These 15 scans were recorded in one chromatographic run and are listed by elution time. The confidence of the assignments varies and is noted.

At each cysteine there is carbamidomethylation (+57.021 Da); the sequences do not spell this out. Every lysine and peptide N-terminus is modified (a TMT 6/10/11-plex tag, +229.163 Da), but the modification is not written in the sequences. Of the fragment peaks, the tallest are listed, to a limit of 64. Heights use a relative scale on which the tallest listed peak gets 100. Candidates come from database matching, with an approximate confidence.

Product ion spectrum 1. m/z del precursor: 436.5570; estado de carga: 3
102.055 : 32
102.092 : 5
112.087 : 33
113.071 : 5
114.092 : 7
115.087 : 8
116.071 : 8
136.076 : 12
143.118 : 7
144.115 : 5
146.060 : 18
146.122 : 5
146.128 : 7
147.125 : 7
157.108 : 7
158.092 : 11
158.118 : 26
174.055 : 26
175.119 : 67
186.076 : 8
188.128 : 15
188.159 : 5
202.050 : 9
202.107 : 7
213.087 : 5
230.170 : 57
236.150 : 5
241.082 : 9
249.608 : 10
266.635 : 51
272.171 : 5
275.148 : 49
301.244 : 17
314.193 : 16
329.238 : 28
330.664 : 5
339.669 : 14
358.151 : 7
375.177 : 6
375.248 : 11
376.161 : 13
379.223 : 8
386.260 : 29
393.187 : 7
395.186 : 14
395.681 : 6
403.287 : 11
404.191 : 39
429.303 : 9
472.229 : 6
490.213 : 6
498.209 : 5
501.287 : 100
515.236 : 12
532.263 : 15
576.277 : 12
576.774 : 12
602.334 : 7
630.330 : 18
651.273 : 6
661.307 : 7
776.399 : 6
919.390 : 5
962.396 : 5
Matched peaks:
175.119 → y(1) +R
275.148 → y(3)^2 +W[Dioxidation]R
339.669 → y(4)^2 +E
404.191 → y(5)^2 +E
490.213 → y(7)^2 +GD
329.238 → b(1) +V
386.260 → b(2) +G
501.287 → b(3) +D
630.330 → b(4) +E
157.108 → y(1)-18
158.092 → y(1)-17
314.193 → y(2)-17
532.263 → y(3)-17
266.635 → y(3)-17^2
661.307 → y(4)-17
330.664 → y(4)-18^2
395.186 → y(5)-18^2
395.681 → y(5)-17^2
962.396 → y(7)-17
301.244 → a(1)
602.334 → a(4)
375.177 → int. W[Dioxidation]R
102.055 → imm(E)
112.087 → imm(R-17)
230.170 → cleaved tag
Possible peptides:
#1 VGDEEW[Dioxidation]RR	90%

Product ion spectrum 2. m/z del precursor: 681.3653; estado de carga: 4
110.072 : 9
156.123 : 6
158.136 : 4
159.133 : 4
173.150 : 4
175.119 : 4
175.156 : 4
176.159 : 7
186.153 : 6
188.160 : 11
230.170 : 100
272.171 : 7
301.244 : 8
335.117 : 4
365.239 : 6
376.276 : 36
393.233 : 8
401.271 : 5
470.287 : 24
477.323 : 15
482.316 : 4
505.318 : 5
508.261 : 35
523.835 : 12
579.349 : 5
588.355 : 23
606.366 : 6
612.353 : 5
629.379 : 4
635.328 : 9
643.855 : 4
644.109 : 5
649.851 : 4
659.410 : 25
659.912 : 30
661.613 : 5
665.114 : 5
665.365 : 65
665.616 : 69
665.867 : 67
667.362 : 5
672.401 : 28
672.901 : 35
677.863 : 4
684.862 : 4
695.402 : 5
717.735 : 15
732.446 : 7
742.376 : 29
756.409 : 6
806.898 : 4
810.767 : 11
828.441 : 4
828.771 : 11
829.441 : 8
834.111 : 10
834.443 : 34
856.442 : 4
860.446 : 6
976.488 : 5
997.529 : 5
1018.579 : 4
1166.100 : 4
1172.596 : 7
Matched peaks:
376.276 → y(1) +K
477.323 → y(2) +T
606.366 → y(3) +E
482.316 → y(4)^2 +K
677.863 → y(7)^2 +DEM[Oxidation]
393.233 → b(1) +Y
508.261 → b(2) +D
635.328 → b(6)^2
684.862 → b(7)^2 +V
742.376 → b(8)^2 +D
806.898 → b(9)^2 +E
588.355 → y(3)-18
365.239 → a(1)
665.365 → precursor-64^4
230.170 → cleaved tag
665.616 → precursor-64^4+i
665.867 → precursor-64^4+2i
Possible peptides:
#1 YDGKW[Dioxidation]EVDEM[Oxidation]KETK	85%

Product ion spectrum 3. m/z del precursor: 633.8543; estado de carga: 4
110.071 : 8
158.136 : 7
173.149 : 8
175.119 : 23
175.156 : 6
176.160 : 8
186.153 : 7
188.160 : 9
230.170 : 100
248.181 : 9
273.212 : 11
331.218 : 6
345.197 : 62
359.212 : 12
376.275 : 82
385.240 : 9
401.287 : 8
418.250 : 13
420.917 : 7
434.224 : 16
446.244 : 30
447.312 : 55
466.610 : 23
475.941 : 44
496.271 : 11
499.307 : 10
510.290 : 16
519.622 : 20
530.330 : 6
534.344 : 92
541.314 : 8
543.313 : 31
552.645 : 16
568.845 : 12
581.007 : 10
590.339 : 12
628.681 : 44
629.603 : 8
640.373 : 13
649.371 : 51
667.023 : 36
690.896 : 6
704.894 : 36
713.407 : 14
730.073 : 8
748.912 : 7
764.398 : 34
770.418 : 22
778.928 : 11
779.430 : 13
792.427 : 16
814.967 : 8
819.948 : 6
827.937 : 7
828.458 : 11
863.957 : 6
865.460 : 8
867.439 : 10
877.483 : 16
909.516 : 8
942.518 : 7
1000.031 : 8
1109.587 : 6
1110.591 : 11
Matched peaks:
376.275 → y(1) +K
447.312 → y(2) +A
534.344 → y(3) +S
649.371 → y(4) +D
764.398 → y(5) +D
877.483 → y(6) +L
730.073 → y(15)^3
345.197 → b(1) +D
446.244 → b(2) +T
499.307 → b(5)^2 +PPK
385.240 → b(6)^3 +R
713.407 → b(8)^2 +E[Methyl]E
475.941 → b(8)^3
778.928 → b(9)^2 +M
519.622 → b(9)^3
828.458 → b(10)^2 +V
552.645 → b(10)^3
590.339 → b(11)^3 +L
942.518 → b(12)^2 +D
628.681 → b(12)^3
1000.031 → b(13)^2 +D
667.023 → b(13)^3
568.845 → b(6)-17^2
640.373 → b(7)-17^2
704.894 → b(8)-17^2
770.418 → b(9)-17^2
819.948 → b(10)-17^2
418.250 → a(2)
629.603 → precursor-17^4
230.170 → cleaved tag
779.430 → b(9)^2+i
Possible peptides:
#1 DTPPKRE[Methyl]EMVLDDSAK	40%
#2 DTPPKREE[Methyl]MVLDDSAK	40%

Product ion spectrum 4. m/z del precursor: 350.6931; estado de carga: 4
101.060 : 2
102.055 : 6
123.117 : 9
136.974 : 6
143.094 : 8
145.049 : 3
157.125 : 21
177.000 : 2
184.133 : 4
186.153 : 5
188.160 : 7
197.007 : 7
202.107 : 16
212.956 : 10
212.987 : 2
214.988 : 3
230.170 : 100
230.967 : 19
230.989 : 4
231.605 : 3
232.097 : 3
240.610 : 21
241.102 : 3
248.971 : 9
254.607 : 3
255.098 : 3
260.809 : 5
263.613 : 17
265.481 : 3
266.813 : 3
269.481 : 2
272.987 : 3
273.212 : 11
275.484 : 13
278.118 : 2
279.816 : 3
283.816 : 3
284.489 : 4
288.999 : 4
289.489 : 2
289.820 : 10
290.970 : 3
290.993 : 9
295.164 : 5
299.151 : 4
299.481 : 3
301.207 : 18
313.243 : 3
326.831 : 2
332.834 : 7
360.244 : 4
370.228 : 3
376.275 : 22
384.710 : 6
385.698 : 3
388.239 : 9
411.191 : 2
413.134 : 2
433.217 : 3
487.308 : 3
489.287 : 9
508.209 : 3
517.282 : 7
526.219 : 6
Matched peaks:
376.275 → y(1) +K
385.698 → y(4)^2 +LNE[Cation:Ca]
301.207 → b(1) +A
388.239 → b(2) +S
517.282 → b(3) +E
370.228 → b(2)-18
273.212 → a(1)
360.244 → a(2)
489.287 → a(3)
102.055 → imm(E)
230.170 → cleaved tag
Possible peptides:
#1 ASEILNEK, carrying a calcium ion in place of two protons (+37.947 Da) at an undetermined site	90%

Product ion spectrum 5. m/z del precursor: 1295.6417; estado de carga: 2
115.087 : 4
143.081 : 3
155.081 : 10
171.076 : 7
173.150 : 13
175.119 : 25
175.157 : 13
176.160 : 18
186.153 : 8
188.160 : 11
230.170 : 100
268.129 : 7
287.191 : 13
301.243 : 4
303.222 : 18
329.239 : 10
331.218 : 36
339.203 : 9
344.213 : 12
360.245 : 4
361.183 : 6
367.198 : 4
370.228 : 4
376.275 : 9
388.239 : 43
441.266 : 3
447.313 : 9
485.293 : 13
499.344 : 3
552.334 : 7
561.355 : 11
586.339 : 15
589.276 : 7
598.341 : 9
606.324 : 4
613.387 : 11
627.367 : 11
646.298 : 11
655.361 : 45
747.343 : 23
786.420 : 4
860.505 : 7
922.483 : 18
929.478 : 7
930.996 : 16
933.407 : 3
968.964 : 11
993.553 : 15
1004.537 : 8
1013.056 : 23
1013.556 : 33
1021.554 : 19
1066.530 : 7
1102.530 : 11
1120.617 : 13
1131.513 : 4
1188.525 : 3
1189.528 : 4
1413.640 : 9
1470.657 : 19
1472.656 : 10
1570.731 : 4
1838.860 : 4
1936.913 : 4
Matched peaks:
175.119 → y(1) +R
361.183 → y(3) +GE
589.276 → y(5) +PM
646.298 → y(6) +G
747.343 → y(7) +T
933.407 → y(9) +GE
1131.513 → y(11) +PT
1188.525 → y(12) +G
1413.640 → y(14) +PQ
1470.657 → y(15) +G
1838.860 → y(19)
331.218 → b(1) +T
388.239 → b(2) +G
485.293 → b(3) +P
598.341 → b(4) +P[Oxidation]
655.361 → b(5) +G
922.483 → b(8) +PP[Oxidation]G
1021.554 → b(9) +V
1120.617 → b(10) +V
370.228 → b(2)-18
303.222 → a(1)
360.245 → a(2)
627.367 → a(5)
993.553 → a(9)
143.081 → int. P[Oxidation]G-28
155.081 → int. GP
171.076 → int. P[Oxidation]G
268.129 → int. GPP[Oxidation]
367.198 → int. PP[Oxidation]GV
230.170 → cleaved tag
1189.528 → y(12)+i
Possible peptides:
#1 TGPP[Oxidation]GPP[Oxidation]GVVGPQGPTGETGPMGER	75%

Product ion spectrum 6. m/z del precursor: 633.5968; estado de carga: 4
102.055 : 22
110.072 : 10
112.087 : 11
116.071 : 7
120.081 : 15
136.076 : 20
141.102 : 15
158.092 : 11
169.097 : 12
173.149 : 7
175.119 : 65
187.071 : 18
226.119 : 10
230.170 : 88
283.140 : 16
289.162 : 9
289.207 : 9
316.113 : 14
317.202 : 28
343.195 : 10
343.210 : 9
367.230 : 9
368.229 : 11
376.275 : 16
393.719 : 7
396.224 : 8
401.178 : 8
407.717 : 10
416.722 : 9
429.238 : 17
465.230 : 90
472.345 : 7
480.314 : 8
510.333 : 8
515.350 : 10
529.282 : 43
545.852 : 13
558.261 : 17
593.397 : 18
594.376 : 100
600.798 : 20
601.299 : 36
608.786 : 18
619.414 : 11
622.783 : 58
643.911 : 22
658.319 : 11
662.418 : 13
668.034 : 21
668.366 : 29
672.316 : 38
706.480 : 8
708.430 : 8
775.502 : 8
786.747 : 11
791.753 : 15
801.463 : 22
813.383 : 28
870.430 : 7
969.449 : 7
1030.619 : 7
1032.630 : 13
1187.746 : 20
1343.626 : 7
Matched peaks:
175.119 → y(1) +R
510.333 → y(7)^2
545.852 → y(8)^2 +A
1187.746 → y(9) +P
594.376 → y(9)^2
643.911 → y(10)^2 +V
708.430 → y(11)^2 +E
801.463 → y(13)^2 +GE
668.034 → y(16)^3 +RED
317.202 → b(1) +S
529.282 → b(3) +PD
343.195 → b(4)^2 +R
407.717 → b(5)^2 +E
465.230 → b(6)^2 +D
558.261 → b(8)^2 +GE
622.783 → b(9)^2 +E
1343.626 → b(10) +V
672.316 → b(10)^2
813.383 → b(14)^2
158.092 → y(1)-17
515.350 → y(2)-17
662.418 → y(3)-17
775.502 → y(4)-17
969.449 → b(7)-17
289.207 → a(1)
141.102 → int. PA-28
169.097 → int. PA
187.071 → int. GE
226.119 → int. PAG
283.140 → int. PAGG
316.113 → int. GEE
396.224 → int. PAGGI
401.178 → int. DRE
102.055 → imm(E)
112.087 → imm(R-17)
120.081 → imm(F)
230.170 → cleaved tag
668.366 → y(16)^3+i
Possible peptides:
#1 SPDREDGEEVPAGGILFKR at M+1	99%

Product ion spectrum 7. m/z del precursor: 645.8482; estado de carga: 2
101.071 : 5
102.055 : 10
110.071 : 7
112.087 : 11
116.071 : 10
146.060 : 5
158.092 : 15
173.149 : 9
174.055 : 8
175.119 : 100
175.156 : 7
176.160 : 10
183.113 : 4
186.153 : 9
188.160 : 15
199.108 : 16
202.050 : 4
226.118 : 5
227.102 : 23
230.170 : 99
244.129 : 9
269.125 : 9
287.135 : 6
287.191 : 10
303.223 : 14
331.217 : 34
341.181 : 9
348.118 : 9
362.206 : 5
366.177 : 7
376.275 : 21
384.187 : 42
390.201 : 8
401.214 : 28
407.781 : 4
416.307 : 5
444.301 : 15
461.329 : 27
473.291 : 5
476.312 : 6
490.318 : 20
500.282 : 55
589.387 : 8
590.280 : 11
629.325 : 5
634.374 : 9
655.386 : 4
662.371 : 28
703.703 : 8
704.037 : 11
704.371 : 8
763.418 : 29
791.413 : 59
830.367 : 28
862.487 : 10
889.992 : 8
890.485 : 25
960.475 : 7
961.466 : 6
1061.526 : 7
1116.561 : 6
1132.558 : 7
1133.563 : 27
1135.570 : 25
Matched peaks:
175.119 → y(1) +R
401.214 → y(3) +PE
500.282 → y(4) +V
629.325 → y(5) +E
960.475 → y(7) +IW[Dioxidation]
331.217 → b(1) +T
444.301 → b(2) +I
662.371 → b(3) +W[Dioxidation]
791.413 → b(4) +E
890.485 → b(5) +V
158.092 → y(1)-17
287.135 → y(2)-17
384.187 → y(3)-17
830.367 → y(6)-17
303.223 → a(1)
416.307 → a(2)
634.374 → a(3)
763.418 → a(4)
862.487 → a(5)
199.108 → int. PE-28
227.102 → int. PE
348.118 → int. W[Dioxidation]E
102.055 → imm(E)
112.087 → imm(R-17)
230.170 → cleaved tag
Possible peptides:
#1 TIW[Dioxidation]EVPER	90%

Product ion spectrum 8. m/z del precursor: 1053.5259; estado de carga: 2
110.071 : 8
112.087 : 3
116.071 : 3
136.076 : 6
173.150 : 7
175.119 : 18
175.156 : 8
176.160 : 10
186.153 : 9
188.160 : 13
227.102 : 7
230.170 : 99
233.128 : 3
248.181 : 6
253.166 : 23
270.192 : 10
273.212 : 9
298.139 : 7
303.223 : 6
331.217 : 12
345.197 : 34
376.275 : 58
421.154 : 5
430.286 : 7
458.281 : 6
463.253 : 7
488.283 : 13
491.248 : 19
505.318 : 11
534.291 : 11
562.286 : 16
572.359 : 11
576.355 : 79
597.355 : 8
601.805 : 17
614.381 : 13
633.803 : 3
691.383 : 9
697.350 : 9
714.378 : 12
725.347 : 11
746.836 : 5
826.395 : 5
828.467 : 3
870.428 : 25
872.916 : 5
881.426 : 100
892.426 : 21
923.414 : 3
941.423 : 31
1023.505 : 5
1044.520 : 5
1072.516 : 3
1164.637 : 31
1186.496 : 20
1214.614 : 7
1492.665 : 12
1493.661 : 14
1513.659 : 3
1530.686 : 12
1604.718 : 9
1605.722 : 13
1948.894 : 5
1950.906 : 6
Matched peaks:
376.275 → y(1) +K
505.318 → y(2) +E
576.355 → y(3) +A
691.383 → y(4) +D
1072.516 → y(6) +YW[Dioxidation]
1492.665 → y(9) +PYC
746.836 → y(9)^2
881.426 → y(11)^2 +IR
345.197 → b(1) +D
458.281 → b(2) +I
614.381 → b(3) +R
1530.686 → b(9)
892.426 → y(5)-17
872.916 → y(11)-17^2
597.355 → b(3)-17
1513.659 → b(9)-17
430.286 → a(2)
1044.520 → precursor-18^2
270.192 → int. IR
421.154 → int. PYC
112.087 → imm(R-17)
136.076 → imm(Y)
230.170 → cleaved tag
1493.661 → y(9)+i
Possible peptides:
#1 DIRPYCYW[Dioxidation]DAEK	90%

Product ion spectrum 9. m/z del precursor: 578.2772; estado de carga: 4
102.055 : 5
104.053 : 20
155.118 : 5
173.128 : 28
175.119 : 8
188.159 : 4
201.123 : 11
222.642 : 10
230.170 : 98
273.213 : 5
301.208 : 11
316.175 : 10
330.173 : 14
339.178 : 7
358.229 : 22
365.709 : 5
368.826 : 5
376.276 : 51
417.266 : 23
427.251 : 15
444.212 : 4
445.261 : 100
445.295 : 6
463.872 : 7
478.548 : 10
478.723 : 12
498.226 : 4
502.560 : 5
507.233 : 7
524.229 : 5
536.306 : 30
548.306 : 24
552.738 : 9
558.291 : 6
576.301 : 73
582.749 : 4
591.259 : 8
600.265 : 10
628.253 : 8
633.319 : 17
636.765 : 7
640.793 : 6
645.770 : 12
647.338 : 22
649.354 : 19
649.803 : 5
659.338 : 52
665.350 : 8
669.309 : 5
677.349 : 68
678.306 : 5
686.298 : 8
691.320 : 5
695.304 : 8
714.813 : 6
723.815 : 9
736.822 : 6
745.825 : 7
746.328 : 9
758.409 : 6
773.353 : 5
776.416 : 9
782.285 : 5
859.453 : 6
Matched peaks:
376.276 → y(1) +K
536.306 → y(2) +C
444.212 → y(5)^2 +ALE[Cation:Ca]
524.229 → y(6)^2 +C
301.208 → b(1) +A
358.229 → b(2) +G
445.261 → b(3) +S
576.301 → b(4) +M
677.349 → b(5) +T
776.416 → b(6) +V
427.251 → b(3)-18
558.291 → b(4)-18
659.338 → b(5)-18
758.409 → b(6)-18
859.453 → b(7)-18
273.213 → a(1)
417.266 → a(3)
548.306 → a(4)
649.354 → a(5)
173.128 → int. TV-28
201.123 → int. TV
102.055 → imm(E)
104.053 → imm(M)
230.170 → cleaved tag
Possible peptides:
#1 AGSMTVTVGETCALECK plus a calcium ion in place of two protons (+37.947 Da), site not determined	90%

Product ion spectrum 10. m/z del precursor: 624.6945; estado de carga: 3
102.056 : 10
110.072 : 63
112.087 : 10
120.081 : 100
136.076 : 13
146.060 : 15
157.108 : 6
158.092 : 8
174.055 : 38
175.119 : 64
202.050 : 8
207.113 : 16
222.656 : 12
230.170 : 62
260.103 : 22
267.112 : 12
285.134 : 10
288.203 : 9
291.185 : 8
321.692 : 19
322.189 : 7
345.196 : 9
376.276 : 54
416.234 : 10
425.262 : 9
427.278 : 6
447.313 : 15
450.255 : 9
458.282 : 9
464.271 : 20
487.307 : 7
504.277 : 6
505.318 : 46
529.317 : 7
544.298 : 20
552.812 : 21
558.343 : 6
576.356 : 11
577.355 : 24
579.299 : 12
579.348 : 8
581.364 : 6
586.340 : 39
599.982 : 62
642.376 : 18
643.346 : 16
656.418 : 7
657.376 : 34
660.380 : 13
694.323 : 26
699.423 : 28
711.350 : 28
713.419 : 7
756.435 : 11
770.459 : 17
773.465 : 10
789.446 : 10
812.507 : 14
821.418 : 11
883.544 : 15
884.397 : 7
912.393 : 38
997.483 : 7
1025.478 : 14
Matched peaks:
376.276 → y(1) +K
505.318 → y(2) +E
642.376 → y(3) +H
321.692 → y(3)^2
713.419 → y(4) +A
699.423 → y(8)^2
345.196 → b(1) +D
544.298 → b(3) +QA
579.348 → b(6)^2 +QKQ
487.307 → y(2)-18
102.056 → imm(E)
110.072 → imm(H)
230.170 → cleaved tag
Possible peptides:
#1 DQAQKQAHEK at M+2	30%
#2 DQAQKQAEHK at M+2	20%
#3 WAKEHDAEAK	5%

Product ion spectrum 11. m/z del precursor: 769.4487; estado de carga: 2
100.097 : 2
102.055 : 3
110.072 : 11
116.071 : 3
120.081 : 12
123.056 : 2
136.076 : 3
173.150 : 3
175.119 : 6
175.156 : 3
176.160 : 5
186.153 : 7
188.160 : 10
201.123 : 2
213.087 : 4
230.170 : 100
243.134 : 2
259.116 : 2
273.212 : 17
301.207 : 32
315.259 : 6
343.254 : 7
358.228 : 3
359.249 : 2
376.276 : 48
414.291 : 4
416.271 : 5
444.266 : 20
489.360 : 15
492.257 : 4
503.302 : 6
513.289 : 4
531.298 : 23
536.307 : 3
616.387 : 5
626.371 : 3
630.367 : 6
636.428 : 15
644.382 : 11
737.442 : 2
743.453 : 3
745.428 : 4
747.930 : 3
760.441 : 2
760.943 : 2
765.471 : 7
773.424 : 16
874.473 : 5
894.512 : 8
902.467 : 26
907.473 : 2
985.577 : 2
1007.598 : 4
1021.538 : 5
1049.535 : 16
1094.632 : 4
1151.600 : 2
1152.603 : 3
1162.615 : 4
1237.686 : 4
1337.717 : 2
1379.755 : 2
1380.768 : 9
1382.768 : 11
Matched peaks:
376.276 → y(1) +K
489.360 → y(2) +I
636.428 → y(3) +F
765.471 → y(4) +E
894.512 → y(5) +E
1007.598 → y(6) +L
1094.632 → y(7) +S
1237.686 → y(8) +E[Methyl]
301.207 → b(1) +A
444.266 → b(2) +E[Methyl]
531.298 → b(3) +S
644.382 → b(4) +L
773.424 → b(5) +E
902.467 → b(6) +E
1049.535 → b(7) +F
1162.615 → b(8) +I
359.249 → y(1)-17
513.289 → b(3)-18
626.371 → b(4)-18
273.212 → a(1)
416.271 → a(2)
503.302 → a(3)
616.387 → a(4)
745.428 → a(5)
874.473 → a(6)
1021.538 → a(7)
760.441 → precursor-18^2
201.123 → int. SL
243.134 → int. LE
102.055 → imm(E)
120.081 → imm(F)
230.170 → cleaved tag
760.943 → precursor-18^2+i
Possible peptides:
#1 AE[Methyl]SLEEFIK	90%

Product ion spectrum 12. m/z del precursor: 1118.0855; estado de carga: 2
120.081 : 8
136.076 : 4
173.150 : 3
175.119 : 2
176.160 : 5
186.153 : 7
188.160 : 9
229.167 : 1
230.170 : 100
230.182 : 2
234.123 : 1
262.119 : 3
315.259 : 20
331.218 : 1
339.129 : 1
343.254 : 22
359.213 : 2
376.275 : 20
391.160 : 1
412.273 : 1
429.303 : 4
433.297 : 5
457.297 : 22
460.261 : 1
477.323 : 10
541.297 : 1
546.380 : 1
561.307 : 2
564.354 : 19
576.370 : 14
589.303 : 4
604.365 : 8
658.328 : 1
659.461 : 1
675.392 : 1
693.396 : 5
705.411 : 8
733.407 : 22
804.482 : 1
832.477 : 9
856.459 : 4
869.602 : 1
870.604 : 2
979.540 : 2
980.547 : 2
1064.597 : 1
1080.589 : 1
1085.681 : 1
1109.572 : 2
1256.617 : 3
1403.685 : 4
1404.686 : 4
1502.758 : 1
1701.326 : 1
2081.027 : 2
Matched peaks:
376.275 → y(1) +K
477.323 → y(2) +T
564.354 → y(3) +S
693.396 → y(4) +E
856.459 → y(5) +Y
1256.617 → y(9)
1403.685 → y(10) +F
1502.758 → y(11) +V
343.254 → b(1) +I
457.297 → b(2) +N
604.365 → b(3) +F
733.407 → b(4) +E
832.477 → b(5) +V
979.540 → b(6) +F
1080.589 → b(7) +T
675.392 → y(4)-18
315.259 → a(1)
429.303 → a(2)
576.370 → a(3)
705.411 → a(4)
804.482 → a(5)
1109.572 → precursor-17^2
234.123 → int. NF-28
262.119 → int. NF
391.160 → int. NFE
120.081 → imm(F)
136.076 → imm(Y)
230.170 → cleaved tag
980.547 → b(6)+i
1404.686 → y(10)+i
Possible peptides:
#1 INFEVFTD[Dehydrated]TTYESTK	75%
#2 INFEVFTDT[Dehydrated]TYESTK	5%
#3 INFEVFTDTT[Dehydrated]YESTK	5%

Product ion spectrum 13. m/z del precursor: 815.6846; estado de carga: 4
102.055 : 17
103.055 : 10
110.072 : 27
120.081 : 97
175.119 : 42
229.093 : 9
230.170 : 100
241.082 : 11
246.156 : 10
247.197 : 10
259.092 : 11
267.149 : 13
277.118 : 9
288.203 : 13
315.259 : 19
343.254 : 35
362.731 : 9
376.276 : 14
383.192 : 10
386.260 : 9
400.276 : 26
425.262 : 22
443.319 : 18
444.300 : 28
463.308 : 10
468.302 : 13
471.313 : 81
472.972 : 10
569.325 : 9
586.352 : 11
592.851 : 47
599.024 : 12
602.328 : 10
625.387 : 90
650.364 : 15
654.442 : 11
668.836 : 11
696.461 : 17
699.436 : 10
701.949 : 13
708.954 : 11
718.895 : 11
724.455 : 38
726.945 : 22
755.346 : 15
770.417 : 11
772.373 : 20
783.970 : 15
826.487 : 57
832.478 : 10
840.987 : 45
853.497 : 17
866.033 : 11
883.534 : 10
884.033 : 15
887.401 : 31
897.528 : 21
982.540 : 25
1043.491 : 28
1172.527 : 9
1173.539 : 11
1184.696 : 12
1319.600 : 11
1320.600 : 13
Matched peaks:
175.119 → y(1) +R
288.203 → y(2) +I
425.262 → y(3) +H
772.373 → y(5) +W[Dioxidation]E
887.401 → y(6) +D
1043.491 → y(8) +GV
1172.527 → y(9) +E
1319.600 → y(10) +F
343.254 → b(1) +I
400.276 → b(2) +G
471.313 → b(3) +A
625.387 → b(5) +PG
724.455 → b(6) +V
853.497 → b(7) +E
982.540 → b(8) +E
726.945 → b(10)^2 +IK
783.970 → b(11)^2 +N
840.987 → b(12)^2 +N
897.528 → b(13)^2 +L
755.346 → y(5)-17
832.478 → b(12)-17^2
315.259 → a(1)
443.319 → a(3)
696.461 → a(6)
229.093 → int. NN
241.082 → int. EE-18
259.092 → int. EE
277.118 → int. FE
383.192 → int. PGVE
586.352 → int. KNN
699.436 → int. IKNN
102.055 → imm(E)
110.072 → imm(H)
120.081 → imm(F)
230.170 → cleaved tag
1173.539 → y(9)+i
1320.600 → y(10)+i
Possible peptides:
#1 IGAPGVEEIKNNLFFEGVDW[Dioxidation]EHIR	90%

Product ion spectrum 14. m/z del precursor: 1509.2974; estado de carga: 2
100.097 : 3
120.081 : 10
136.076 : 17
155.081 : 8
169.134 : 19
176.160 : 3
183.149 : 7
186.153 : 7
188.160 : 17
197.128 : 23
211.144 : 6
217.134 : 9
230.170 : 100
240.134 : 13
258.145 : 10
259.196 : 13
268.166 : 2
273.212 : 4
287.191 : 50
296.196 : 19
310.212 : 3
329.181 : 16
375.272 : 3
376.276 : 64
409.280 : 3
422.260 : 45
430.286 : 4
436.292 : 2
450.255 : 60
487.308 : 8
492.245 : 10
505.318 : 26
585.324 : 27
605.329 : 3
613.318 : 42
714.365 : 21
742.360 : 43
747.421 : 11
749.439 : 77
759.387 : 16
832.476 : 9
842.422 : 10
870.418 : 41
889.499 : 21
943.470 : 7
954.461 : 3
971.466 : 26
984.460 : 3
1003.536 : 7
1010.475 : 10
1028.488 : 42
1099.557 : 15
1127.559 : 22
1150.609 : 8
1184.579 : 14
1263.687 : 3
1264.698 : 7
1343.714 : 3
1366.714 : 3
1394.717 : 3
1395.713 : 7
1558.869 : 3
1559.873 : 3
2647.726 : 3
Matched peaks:
376.276 → y(1) +K
505.318 → y(2) +E
749.439 → y(4) +PF
287.191 → b(1) +G
450.255 → b(2) +Y
613.318 → b(3) +Y
742.360 → b(4) +E
870.418 → b(5) +Q
971.466 → b(6) +T
1028.488 → b(7) +G
1127.559 → b(8) +V
1184.579 → b(9) +G
1394.717 → b(11) +PL
487.308 → y(2)-18
832.476 → y(5)-64
889.499 → y(6)-64
1003.536 → y(7)-64
1150.609 → y(8)-64
1263.687 → y(9)-64
1010.475 → b(7)-18
259.196 → a(1)
422.260 → a(2)
585.324 → a(3)
714.365 → a(4)
842.422 → a(5)
943.470 → a(6)
1099.557 → a(8)
1366.714 → a(11)
155.081 → int. GP
169.134 → int. PV-28
183.149 → int. PL-28
197.128 → int. PV
211.144 → int. PL
240.134 → int. TGV-18
258.145 → int. TGV
268.166 → int. GPL
296.196 → int. PVV
310.212 → int. LPV
409.280 → int. LPVV
120.081 → imm(F)
136.076 → imm(Y)
230.170 → cleaved tag
1264.698 → y(9)-64+i
1395.713 → b(11)+i
Possible peptides:
#1 GYYEQTGVGPLPVVLFNGM[Oxidation]PFEK at M+1	80%
#2 GYYEQTGVGPLPVVLFN[Deamidated]GM[Oxidation]PFEK	10%
#3 GYYEQTGVGPLP[Oxidation]VVLFNGMPFEK at M+1	5%

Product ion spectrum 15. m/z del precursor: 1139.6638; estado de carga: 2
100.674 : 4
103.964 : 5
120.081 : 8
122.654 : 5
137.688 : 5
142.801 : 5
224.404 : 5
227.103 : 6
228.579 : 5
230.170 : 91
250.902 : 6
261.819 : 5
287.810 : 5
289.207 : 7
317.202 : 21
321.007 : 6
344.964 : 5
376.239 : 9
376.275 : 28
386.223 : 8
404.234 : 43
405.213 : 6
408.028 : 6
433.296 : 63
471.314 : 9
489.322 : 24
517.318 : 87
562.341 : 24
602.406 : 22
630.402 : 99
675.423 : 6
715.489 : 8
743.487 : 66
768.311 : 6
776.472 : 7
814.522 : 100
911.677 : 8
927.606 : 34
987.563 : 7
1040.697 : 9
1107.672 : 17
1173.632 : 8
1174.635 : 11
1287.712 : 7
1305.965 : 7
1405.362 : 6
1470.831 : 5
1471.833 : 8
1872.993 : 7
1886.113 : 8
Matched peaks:
376.275 → y(1) +K
433.296 → y(2) +G
562.341 → y(3) +E
675.423 → y(4) +L
776.472 → y(5) +T
317.202 → b(1) +S
404.234 → b(2) +S
517.318 → b(3) +L
630.402 → b(4) +L
743.487 → b(5) +L
814.522 → b(6) +A
927.606 → b(7) +I
1040.697 → b(8) +L
987.563 → y(7)-64
1173.632 → y(9)-64
1470.831 → y(12)-64
386.223 → b(2)-18
289.207 → a(1)
376.239 → a(2)
489.322 → a(3)
602.406 → a(4)
715.489 → a(5)
230.170 → cleaved tag
1174.635 → y(9)-64+i
1471.833 → y(12)-64+i
Possible peptides:
#1 SSLLLAILGEM[Oxidation]QTLEGK at M+1	99%

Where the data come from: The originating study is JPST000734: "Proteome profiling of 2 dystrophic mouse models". Species of origin: Mus musculus. Sample conditions: strain: C57BL/6 background; material: tibialis anterior muscle; health: mixed: healthy and Duchenne muscular dystrophy models; multiplexed genotypes: wild type, mdx, mdx52 (3 mice each); fraction: IEF fraction 55. The digest was prepared with trypsin. MS2 spectra: HCD, acquired on Q Exactive.